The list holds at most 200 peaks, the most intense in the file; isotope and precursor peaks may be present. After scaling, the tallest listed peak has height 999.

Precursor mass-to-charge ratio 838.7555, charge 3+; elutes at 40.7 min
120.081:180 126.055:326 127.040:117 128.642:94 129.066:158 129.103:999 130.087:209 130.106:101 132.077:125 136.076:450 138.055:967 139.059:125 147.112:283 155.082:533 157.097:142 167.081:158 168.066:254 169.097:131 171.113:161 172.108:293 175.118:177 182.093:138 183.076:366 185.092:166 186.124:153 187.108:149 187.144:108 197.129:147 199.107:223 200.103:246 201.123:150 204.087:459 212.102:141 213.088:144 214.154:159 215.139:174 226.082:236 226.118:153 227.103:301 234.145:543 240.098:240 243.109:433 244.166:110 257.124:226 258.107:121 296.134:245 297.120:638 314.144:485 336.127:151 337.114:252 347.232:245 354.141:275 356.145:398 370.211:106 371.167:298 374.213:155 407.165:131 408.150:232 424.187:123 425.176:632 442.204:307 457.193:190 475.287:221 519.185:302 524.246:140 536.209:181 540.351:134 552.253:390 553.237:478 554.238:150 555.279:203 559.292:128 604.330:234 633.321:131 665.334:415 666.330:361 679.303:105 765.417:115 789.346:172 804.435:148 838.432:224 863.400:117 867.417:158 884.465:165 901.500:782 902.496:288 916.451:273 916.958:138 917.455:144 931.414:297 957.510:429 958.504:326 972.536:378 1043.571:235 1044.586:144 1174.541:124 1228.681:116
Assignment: QANQQIPEETM[+15.9949]GKAAPSIEQISK 99%
Elemental formula: C105H176N30O39S | Theoretical neutral mass: 2513.2432 Da | Share of listed intensity explained: 47% | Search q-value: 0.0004 | Measured neutral mass: 2513.245 Da | Termini: one end was not made by the enzyme | Order not shown by the fragments: Q1-A2, Q5-I6, P7-M11, G12-K13, S17-I18
Ions assigned:
  129.103 y1-H2O
  130.087 y1-NH3
  130.106 y1-H2O M+1
  147.112 y1
  172.108 a2
  182.093 b2-H2O
  183.076 b2-NH3
  200.103 b2
  234.145 y2
  296.134 b3-H2O
  297.120 b3-NH3
  314.144 b3
  347.232 y3
  356.145 internal-PEE
  371.167 internal-NQQ
  424.187 b4-H2O
  425.176 b4-NH3
  442.204 b4
  457.193 internal-PEET
  475.287 y4
  552.253 b5-H2O
  553.237 b5-NH3
  554.238 b5-NH3 M+1
  555.279 internal-PSIEQ
  604.330 y5
  665.334 b6-H2O
  804.435 y7
  884.465 y8-NH3
  901.500 y8
  902.496 y8 M+1
  916.451 y17(2+)
  916.958 y17(2+) M+1
  917.455 y17(2+) M+2
  972.536 y9
  1043.571 y10
  1228.681 y12

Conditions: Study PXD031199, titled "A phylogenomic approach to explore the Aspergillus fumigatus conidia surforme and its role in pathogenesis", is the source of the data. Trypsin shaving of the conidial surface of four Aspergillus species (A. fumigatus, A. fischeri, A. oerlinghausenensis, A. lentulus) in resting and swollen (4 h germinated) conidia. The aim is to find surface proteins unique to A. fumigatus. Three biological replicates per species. The sample was digested using trypsin. The spectra were recorded on Q Exactive HF.